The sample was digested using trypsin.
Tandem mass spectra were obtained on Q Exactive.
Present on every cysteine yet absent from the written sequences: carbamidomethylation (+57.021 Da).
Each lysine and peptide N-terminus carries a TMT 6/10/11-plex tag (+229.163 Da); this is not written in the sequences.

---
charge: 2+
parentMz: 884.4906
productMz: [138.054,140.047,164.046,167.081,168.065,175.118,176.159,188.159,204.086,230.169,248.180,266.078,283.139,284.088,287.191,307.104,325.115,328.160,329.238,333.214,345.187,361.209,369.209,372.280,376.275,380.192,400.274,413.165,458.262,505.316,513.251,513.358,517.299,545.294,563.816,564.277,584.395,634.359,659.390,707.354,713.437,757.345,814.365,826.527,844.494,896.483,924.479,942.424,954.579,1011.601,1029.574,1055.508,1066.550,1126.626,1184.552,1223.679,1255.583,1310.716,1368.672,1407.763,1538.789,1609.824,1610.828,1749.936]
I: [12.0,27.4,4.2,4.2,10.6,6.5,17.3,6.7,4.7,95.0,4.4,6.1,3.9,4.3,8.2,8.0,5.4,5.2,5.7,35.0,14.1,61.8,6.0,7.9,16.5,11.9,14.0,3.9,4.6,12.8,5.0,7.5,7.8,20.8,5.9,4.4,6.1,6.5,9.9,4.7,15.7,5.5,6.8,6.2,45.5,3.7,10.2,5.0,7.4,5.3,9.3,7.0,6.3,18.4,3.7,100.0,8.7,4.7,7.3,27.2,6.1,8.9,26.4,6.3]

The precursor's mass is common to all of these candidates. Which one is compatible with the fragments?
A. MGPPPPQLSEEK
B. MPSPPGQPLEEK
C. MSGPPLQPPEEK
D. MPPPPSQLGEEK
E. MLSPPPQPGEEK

(B)
The number of matched b and y ions is 5 for A, 14 for B, 5 for C, 7 for D and 5 for E.

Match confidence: 99%
Marked peaks: 376.275 y1 +K | 505.316 y2 +E | 634.359 y3 +E | 844.494 y5 +PL | 1029.574 y7 +GQ | 1126.626 y8 +P | 563.816 y8^2 | 1223.679 y9 +P | 1310.716 y10 +S | 1407.763 y11 +P | 361.209 b1 +M | 458.262 b2 +P | 545.294 b3 +S | 924.479 b7 | 333.214 a1 | 517.299 a3 | 896.483 a7 | 283.139 internal PGQ | 380.192 internal PPGQ | 564.277 internal PSPPGQ | 230.169 intact tag